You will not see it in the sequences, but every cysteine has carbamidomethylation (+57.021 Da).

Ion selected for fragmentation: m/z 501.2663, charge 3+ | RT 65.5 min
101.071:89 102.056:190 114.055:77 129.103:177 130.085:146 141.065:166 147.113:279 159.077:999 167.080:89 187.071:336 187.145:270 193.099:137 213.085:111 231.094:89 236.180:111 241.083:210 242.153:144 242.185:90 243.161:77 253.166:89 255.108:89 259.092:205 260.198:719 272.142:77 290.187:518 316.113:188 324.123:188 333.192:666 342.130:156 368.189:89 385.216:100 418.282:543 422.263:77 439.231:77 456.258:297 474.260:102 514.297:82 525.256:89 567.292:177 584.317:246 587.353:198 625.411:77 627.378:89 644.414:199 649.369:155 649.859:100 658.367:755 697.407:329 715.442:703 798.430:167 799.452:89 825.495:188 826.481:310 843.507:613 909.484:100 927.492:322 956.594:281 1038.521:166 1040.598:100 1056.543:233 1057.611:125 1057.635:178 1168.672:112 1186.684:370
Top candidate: DAEETLQALRDIK 0.99
Modifications: none; Molecular formula: C63H108N18O24; Monoisotopic mass: 1500.7784 Da; Backbone bonds with an ion: 9 of 12; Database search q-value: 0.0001; Measured neutral mass: 1500.777 Da
Peaks accounted for: a_2 at 159.077; y_11^2 at 658.367; y_2 at 260.198; y_6 at 715.442; y_7 at 843.507; y_10 at 1186.684; b_2 at 187.071; y_7-NH3 at 826.481; int(ALRD) at 456.258; y_8 at 956.594; y_1 at 147.113; int(EE-H2O) at 241.083; int(EE) at 259.092; y_5 at 644.414; imm. E at 102.056; b_3 at 316.113; y_7-H2O at 825.495; y_9 at 1057.635; y_1-H2O at 129.103; y_11-H2O^2 at 649.369; y_1-NH3 at 130.085; int(LQ) at 242.153; y_10-H2O at 1168.672; y_11-NH3^2 at 649.859; y_9-NH3 at 1040.598; y_2-H2O at 242.185; y_5-NH3 at 627.378; imm. Q at 101.071; y_4-NH3 at 514.297; y_7^2 at 422.263

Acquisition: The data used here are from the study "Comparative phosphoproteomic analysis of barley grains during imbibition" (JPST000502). Recorded for this sample: organism: Hordeum vulgare; strain: Golden Promise; material: embryo; extract: phosphopeptide enrichment (HAMMOC, titania). Protein digestion was performed with trypsin. Acquired on TripleTOF 5600.